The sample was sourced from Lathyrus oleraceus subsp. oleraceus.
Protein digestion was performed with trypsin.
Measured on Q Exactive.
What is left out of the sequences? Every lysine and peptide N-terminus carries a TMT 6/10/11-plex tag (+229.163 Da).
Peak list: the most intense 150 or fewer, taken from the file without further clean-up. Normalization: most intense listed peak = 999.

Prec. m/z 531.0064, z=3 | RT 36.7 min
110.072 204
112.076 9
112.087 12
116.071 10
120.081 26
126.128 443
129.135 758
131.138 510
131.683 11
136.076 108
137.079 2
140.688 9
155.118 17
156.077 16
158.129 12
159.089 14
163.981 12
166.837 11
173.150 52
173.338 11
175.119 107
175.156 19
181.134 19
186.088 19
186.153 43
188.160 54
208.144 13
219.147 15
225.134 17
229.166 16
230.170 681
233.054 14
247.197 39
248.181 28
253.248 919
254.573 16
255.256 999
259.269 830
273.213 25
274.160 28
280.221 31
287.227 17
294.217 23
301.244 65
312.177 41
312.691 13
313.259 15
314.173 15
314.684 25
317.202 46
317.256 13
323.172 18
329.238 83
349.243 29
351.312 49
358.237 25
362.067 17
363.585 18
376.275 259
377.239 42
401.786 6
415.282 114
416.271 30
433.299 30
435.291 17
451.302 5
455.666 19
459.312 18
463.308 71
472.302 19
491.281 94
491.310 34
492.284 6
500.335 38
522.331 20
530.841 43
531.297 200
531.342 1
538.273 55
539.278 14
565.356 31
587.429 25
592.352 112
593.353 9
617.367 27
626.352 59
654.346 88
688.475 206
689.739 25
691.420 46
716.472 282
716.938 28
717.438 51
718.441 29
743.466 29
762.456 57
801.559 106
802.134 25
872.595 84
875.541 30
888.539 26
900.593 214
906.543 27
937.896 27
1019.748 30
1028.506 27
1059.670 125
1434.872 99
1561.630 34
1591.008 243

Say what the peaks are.
mz,ion
126.13,reporter
129.14,reporter
131.14,reporter
230.17,tag ion
294.22,b1++
376.28,y1
415.28,b3++
463.31,y2
500.34,b5++
587.43,b1
592.35,y3
593.35,y3 iso1
688.48,a2
691.42,y4
716.47,b2
762.46,y5
801.56,a3
872.60,a4
875.54,y6
900.59,b4
1591.01,p

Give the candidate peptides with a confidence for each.
KEIAVESK
Estimated confidence: very high
Could also be: none close

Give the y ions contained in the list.
y1, y2, y3, y4, y5 and y6.

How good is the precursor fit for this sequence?
Compared with the calculated m/z (531.0060), the error amounts to +0.8 ppm.